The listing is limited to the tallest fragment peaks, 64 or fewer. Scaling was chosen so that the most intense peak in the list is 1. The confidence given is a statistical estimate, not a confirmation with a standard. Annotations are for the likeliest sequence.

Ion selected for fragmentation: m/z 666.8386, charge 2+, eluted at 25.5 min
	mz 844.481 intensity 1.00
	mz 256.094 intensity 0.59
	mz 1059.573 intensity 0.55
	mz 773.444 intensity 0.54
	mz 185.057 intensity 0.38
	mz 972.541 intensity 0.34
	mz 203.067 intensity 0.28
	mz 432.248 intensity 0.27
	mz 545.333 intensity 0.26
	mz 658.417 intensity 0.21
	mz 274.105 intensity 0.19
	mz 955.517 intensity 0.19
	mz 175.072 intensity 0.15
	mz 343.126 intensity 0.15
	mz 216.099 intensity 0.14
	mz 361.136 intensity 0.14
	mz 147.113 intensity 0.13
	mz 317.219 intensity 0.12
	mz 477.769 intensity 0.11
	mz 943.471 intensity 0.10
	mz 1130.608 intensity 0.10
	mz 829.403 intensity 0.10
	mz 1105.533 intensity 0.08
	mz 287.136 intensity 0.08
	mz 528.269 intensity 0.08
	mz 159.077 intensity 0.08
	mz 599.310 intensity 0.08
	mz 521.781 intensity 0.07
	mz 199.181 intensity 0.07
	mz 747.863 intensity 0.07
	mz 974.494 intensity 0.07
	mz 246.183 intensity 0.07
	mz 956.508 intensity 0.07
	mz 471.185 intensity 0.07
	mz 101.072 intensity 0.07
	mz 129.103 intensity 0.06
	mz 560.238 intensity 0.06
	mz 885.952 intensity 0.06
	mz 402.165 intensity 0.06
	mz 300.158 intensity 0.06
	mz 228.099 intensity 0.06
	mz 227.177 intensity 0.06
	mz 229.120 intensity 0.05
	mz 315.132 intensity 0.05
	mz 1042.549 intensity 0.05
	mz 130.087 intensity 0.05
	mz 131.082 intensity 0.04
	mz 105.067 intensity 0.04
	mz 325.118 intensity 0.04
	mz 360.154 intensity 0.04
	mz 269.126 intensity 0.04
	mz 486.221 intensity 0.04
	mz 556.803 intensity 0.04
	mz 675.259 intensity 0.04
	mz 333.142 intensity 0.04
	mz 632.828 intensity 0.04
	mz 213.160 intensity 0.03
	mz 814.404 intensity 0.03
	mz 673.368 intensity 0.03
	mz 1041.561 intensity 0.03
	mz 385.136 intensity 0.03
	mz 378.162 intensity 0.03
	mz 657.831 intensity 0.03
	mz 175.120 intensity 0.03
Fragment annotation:
mz,ion
147.113,y(1) +K
246.183,y(2) +V
317.219,y(3) +A
432.248,y(4) +D
545.333,y(5) +I
658.417,y(6) +I
773.444,y(7) +D
844.481,y(8) +A
972.541,y(9) +Q
1059.573,y(10) +S
1130.608,y(11) +A
203.067,b(2) +DS
274.105,b(3) +A
361.136,b(4) +S
560.238,b(6) +QA
675.259,b(7) +D
129.103,y(1)-H2O
130.087,y(1)-NH3
955.517,y(9)-NH3
477.769,y(9)-H2O 2+
1041.561,y(10)-H2O
1042.549,y(10)-NH3
521.781,y(10)-NH3 2+
556.803,y(11)-H2O 2+
185.057,b(2)-H2O
256.094,b(3)-H2O
343.126,b(4)-H2O
471.185,b(5)-H2O
175.072,a(2)
333.142,a(4)
657.831,parent-H2O 2+
131.082,internal SA-CO
159.077,internal SA
199.181,internal II-CO
216.099,internal SQ
227.177,internal II
229.120,internal DI
269.126,internal ASQ-H2O
287.136,internal ASQ
300.158,internal ADI
315.132,internal QAD
402.165,internal SQAD
101.072,imm. Q
Assignment: DSASQADIIDAVK
Match confidence: near certain
Molecular formula: C55H93N15O23
Matched intensity: 86%
Bonds covered: 11 of 12
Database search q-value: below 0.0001
Protein match: S-adenosylmethionine synthase (metK, Q729A3)
Position in protein: 196-208
Taxon: Nitratidesulfovibrio vulgaris

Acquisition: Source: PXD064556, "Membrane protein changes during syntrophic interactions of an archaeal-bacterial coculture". The study's record names Nitratidesulfovibrio vulgaris str. Hildenborough and Methanococcus maripaludis S2. Enzyme used for proteolysis: trypsin. Instrument: Orbitrap Exploris 480, HCD.